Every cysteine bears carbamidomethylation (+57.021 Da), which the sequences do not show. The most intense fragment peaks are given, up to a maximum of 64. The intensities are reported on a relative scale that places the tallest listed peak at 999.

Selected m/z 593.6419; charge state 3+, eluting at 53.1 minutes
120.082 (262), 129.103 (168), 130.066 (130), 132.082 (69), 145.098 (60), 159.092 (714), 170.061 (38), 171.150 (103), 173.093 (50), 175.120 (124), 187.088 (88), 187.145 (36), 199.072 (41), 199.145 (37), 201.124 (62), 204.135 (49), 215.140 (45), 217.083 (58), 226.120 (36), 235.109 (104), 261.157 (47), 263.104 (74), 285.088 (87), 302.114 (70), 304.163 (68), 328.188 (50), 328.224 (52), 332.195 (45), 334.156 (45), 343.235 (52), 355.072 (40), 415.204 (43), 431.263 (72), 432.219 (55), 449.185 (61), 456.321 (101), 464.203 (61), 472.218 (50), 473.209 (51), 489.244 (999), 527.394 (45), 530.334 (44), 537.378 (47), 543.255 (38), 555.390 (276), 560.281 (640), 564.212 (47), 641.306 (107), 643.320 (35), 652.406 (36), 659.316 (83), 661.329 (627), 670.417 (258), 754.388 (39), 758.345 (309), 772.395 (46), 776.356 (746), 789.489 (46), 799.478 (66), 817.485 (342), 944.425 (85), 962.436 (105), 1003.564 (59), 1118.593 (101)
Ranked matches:
1. KTILVDFWDTAGQER - 99%
Mass error: +2.2 ppm
Explained intensity: 83%
Backbone bonds with an ion: 12 of 14
From protein: Rab-like protein 2A (RABL2A, Q9UBK7)
Stretches of unproven order: K1-I3
Fragment assignments: 120.082: imm(F); 145.098: int. TA-28; 159.092: imm(W); 173.093: int. TA; 175.120: y1; 187.145: int. TI-28; 199.072: int. DT-18; 215.140: int. TI; 217.083: int. DT; 235.109: int. DF-28; 263.104: int. DF; 302.114: int. WD; 304.163: y2; 328.188: int. LVD; 328.224: int. TIL; 334.156: int. FW; 343.235: b3; 432.219: y3; 449.185: int. DFW; 456.321: b4; 472.218: y4-17; 473.209: y8-17^2; 489.244: y4; 527.394: a5; 537.378: b5-18; 543.255: y5-17; 555.390: b5; 560.281: y5; 564.212: int. DFWD; 643.320: y6-18; 652.406: b6-18; 661.329: y6; 670.417: b6; 758.345: y7-18; 776.356: y7; 789.489: a7; 799.478: b7-18; 817.485: b7; 944.425: y8-18; 962.436: y8; 1003.564: b8; 1118.593: b9

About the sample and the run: Sample species: Homo sapiens. Fragmentation type: HCD.